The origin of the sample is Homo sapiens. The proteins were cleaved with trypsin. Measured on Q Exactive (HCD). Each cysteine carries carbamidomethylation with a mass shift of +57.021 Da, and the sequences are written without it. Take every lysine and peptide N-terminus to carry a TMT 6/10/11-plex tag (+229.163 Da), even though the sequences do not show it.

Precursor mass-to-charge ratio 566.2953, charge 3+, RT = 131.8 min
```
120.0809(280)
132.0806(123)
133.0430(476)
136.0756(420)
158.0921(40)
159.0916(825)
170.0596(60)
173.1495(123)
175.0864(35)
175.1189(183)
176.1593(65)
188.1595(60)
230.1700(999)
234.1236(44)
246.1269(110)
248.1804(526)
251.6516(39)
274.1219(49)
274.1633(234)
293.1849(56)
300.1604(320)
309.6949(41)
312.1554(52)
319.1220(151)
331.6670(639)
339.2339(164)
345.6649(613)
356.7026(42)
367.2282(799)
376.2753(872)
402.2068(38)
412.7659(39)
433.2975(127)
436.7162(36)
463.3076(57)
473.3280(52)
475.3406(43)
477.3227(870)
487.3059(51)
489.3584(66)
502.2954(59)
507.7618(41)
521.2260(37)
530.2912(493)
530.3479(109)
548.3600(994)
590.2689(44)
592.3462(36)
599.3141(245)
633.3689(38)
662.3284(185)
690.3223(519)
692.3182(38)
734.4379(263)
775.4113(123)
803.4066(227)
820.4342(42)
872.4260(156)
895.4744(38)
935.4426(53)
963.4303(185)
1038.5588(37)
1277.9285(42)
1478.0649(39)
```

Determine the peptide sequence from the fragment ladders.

At charge 3+, a precursor m/z of 566.2953 gives a neutral mass of 1695.864 Da.

Reading from the C-terminal end, the y series starts at water plus a proton (19.018):
y1 376.2753: +357.2575 = K(+229.16)
y2 477.3227: +101.0474 = T
y3 548.3600: +71.0373 = A
y4 734.4379: +186.0779 = W
MH+ - last y ion: 962.43 = an open gap

The b series goes from the N-terminus, and its starting value is a proton (1.007):
b1 367.2282: +366.2209 = H with the terminal +229.16
b2 530.2912: +163.0630 = Y
b3 690.3223: +160.0311 = C(+57.02)
b4 803.4066: +113.0843 = L/I
b5 963.4303: +160.0237 = C(+57.02)

Peptide match HYCLCWATK; calc. mass 1695.863 Da. The mass differences alone cannot distinguish L from I.

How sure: firm, 99%
Peak identities: y(1) = 376.2753, y(2) = 477.3227, y(3) = 548.3600, y(4) = 734.4379, b(1) = 367.2282, b(2) = 530.2912, b(3) = 690.3223, b(3)^2 = 345.6649, b(4) = 803.4066, b(4)^2 = 402.2068, b(5) = 963.4303, y(3)-18 = 530.3479, a(1) = 339.2339, a(2) = 502.2954, a(3) = 662.3284, a(4) = 775.4113, a(5) = 935.4426, internal CL-28 = 246.1269, internal CL = 274.1219, imm C(cam) = 133.0430, imm Y = 136.0756, imm W = 159.0916, cleaved tag = 230.1700